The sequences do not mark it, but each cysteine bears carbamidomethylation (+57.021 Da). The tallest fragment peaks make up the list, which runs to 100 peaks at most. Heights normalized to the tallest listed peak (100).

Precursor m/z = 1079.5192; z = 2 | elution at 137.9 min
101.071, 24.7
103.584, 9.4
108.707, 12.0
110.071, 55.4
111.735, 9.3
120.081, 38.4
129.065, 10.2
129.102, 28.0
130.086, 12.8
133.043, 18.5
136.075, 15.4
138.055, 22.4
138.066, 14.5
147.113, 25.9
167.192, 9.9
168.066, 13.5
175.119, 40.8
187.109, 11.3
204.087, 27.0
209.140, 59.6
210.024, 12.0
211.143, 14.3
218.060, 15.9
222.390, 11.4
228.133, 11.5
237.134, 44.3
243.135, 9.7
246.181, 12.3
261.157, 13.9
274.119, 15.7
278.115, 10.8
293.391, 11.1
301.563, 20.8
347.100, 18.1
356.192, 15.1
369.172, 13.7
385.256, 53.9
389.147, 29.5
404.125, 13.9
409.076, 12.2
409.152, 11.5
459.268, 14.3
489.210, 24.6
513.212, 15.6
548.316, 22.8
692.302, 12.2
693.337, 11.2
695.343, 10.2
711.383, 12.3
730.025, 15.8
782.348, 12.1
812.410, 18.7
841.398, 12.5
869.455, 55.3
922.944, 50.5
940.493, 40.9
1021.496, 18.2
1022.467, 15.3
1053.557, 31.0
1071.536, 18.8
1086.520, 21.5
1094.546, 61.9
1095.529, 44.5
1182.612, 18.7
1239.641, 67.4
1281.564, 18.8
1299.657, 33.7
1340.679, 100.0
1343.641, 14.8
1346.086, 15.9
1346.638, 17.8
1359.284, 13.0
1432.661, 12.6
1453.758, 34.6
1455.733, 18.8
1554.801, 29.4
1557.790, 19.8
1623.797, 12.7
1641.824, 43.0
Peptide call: GCEGLSTLTGELAGTYYPLR (0.90)
Chemical formula: C94H148N24O32S; Precursor mass error: -8.0 ppm; Intensity explained: 36%; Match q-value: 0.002; Termini: one end was not made by the enzyme; Stretches of unproven order: G1-C2, P18-L19
Ions assigned:
m/z 133.043: immonium C(cam)
m/z 136.075: immonium Y
m/z 175.119: y1
m/z 218.060: b2
m/z 347.100: b3
m/z 385.256: y3
m/z 404.125: b4
m/z 548.316: y4
m/z 711.383: y5
m/z 812.410: y15-18(2+)
m/z 869.455: y7
m/z 940.493: y8
m/z 1053.557: y9
m/z 1182.612: y10
m/z 1239.641: y11
m/z 1340.679: y12
m/z 1346.638: b14
m/z 1453.758: y13
m/z 1554.801: y14
m/z 1641.824: y15

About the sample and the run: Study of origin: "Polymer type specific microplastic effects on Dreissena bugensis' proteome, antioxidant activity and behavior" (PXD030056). Sample: Dreissena rostriformis bugensis. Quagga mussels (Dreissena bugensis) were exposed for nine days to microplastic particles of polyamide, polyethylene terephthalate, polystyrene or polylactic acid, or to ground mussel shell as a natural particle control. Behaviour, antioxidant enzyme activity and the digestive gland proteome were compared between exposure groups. Sample conditions: material: digestive gland. The digesting enzyme was trypsin. Instrument used: Q Exactive HF-X.